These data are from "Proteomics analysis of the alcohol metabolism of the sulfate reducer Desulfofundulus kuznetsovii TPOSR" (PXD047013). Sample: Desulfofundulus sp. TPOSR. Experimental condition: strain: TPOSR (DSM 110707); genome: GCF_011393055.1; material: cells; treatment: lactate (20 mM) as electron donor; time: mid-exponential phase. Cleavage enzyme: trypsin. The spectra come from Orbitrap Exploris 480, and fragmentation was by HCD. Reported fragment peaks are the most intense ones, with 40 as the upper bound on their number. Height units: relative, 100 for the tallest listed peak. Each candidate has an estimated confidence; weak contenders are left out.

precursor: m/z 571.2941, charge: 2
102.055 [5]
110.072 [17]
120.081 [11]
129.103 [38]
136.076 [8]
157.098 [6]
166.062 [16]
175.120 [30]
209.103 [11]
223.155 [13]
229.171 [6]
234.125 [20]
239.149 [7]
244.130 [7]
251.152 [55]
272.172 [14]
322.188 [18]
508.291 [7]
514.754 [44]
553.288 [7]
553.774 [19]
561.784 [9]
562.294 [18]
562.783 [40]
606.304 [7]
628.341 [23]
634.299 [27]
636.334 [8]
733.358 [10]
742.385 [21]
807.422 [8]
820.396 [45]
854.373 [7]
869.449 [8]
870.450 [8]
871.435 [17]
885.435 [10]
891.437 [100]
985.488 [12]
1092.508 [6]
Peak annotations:
175.120,y1
634.299,y6
733.358,y7
820.396,y8
891.437,y9
514.754,y10 2+
251.152,b2
322.188,b3
508.291,b5
636.334,b7
223.155,a2
562.294,precursor-H2O 2+
562.783,precursor-NH3 2+
129.103,internal-VG-CO
157.098,internal-VG
209.103,internal-HA
244.130,internal-SVG
102.055,Imm-E
110.072,Imm-H
Proposed sequence: LHASVGAAMER
Confidence: confident
Runners-up: none in contention
Chemical formula: C47H80N16O15S
Calculated mass: 1140.5710 Da
Error: +2.3 ppm
Matched intensity: 67%
Backbone bonds with an ion: 7 of 10
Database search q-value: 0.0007
Protein: Fe-S oxidoreductase (SAMN02745219_00879, A0A1M6DAP5)
Residues whose order the peaks leave open: G6-A7, A8-E10